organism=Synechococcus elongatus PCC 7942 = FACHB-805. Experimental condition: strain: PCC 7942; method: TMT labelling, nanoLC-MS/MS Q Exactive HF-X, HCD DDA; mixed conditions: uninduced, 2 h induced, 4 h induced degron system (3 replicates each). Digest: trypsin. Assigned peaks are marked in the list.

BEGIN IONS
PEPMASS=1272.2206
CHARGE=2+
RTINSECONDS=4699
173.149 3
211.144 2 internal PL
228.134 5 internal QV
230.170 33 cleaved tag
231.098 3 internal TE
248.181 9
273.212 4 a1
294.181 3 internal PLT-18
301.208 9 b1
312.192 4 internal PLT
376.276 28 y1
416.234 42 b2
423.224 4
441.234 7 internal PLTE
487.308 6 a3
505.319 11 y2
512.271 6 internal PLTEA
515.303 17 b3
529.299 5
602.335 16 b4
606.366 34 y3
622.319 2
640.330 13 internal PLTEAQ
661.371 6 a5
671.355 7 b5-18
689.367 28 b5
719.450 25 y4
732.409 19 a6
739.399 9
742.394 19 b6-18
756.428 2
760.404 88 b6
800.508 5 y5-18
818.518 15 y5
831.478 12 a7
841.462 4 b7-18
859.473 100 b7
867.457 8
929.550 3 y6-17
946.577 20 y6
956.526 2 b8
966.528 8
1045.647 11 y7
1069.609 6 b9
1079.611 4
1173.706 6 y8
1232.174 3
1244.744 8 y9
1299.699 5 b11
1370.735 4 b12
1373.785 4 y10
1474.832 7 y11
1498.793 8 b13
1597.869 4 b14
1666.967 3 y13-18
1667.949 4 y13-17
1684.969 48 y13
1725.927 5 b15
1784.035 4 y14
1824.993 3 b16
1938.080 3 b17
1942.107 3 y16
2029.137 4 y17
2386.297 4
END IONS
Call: (tmt)-ADVSSAVPLTEAQVQVITEK(tmt) (high, 99%)
Elemental formula: C106[13C]8H193N25[15N]2O37
Calculated mass: 2542.4260 Da
Precursor error: +0.3 ppm
Intensity explained: 92%
Cleavages seen: 19 of 19
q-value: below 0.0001
From protein: ATP synthase subunit delta (atpH, Q31RF2)
Protein's organism: Synechococcus elongatus